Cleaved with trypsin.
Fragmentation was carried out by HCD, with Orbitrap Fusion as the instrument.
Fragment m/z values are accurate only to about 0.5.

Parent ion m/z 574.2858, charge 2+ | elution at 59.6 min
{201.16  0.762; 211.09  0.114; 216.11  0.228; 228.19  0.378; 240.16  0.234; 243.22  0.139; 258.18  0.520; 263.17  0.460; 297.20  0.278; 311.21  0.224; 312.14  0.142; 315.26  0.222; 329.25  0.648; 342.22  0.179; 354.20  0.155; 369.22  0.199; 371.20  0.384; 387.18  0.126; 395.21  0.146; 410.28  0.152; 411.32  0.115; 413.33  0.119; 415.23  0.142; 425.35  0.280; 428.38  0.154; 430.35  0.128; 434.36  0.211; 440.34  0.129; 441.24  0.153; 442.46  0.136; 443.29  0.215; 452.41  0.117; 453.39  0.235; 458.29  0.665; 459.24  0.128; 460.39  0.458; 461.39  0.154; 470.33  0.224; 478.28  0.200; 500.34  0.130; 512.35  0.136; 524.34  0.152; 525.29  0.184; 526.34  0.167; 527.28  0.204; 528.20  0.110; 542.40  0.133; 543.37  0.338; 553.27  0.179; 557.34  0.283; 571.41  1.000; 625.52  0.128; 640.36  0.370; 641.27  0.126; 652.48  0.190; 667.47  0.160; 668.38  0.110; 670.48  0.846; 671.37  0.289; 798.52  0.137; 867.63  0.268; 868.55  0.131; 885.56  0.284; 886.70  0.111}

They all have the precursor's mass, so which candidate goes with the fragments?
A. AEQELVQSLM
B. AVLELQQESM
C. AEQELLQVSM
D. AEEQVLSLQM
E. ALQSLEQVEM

Answer: A

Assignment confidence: near certain
Peak identities: 263.17 y2 +LM, 478.28 y4 +QS, 201.16 b2 +AE, 329.25 b3 +Q, 458.29 b4 +E, 571.41 b5 +L, 670.48 b6 +V, 798.52 b7 +Q, 885.56 b8 +S, 311.21 b3-H2O, 440.34 b4-H2O, 441.24 b4-NH3, 652.48 b6-H2O, 430.35 a4, 459.24 b4 13C, 671.37 b6 13C, 886.70 b8 13C